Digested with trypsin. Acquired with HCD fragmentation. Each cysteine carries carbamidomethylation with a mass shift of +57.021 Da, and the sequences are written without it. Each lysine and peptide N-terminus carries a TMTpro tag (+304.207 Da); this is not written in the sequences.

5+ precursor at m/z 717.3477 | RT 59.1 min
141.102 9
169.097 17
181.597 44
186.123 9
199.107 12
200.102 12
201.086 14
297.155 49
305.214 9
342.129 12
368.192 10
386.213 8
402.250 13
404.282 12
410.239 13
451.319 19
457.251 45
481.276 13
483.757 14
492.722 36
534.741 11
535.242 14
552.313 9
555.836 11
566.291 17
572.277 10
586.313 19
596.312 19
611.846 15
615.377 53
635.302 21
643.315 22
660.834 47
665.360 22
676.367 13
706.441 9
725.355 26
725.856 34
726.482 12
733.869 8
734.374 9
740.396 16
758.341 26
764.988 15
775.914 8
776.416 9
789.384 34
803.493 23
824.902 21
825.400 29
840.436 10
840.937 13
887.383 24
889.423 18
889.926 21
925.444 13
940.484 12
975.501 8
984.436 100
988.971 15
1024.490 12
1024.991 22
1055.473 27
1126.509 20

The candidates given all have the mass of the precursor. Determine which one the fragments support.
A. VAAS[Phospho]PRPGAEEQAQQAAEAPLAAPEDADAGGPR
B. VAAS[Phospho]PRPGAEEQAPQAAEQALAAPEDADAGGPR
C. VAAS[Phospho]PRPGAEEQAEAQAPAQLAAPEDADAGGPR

Option C, VAAS[Phospho]PRPGAEEQAEAQAPAQLAAPEDADAGGPR.

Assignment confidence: 99%
Ion assignments: 141.102: int. AP-CO, 169.097: int. AP, 200.102: int. QA, 201.086: int. AE, 297.155: int. QAP, 305.214: whole tag, 342.129: int. PED, 368.192: int. AQAP, 386.213: y4, 404.282: b1, 410.239: int. PAQL, 457.251: y5, 481.276: int. PAQLA, 483.757: b6^2, 492.722: y10^2, 552.313: int. PAQLAA, 572.277: y6, 596.312: b9^2, 611.846: b10-H3PO4^2, 615.377: b4-H3PO4, 643.315: y7, 660.834: b10^2, 676.367: b11-H3PO4^2, 725.355: b11^2, 725.856: b11^2 13C, 740.396: b12-H3PO4^2, 758.341: y8, 775.914: b13-H3PO4^2, 776.416: b13-H3PO4^2 13C, 789.384: b12^2, 824.902: b13^2, 825.400: b13^2 13C, 840.436: b14-H3PO4^2, 840.937: b14-H3PO4^2 13C, 887.383: y9, 889.423: b14^2, 889.926: b14^2 13C, 975.501: b17-H3PO4^2, 984.436: y10, 988.971: b16^2, 1024.490: b17^2, 1024.991: b17^2 13C, 1055.473: y11, 1126.509: y12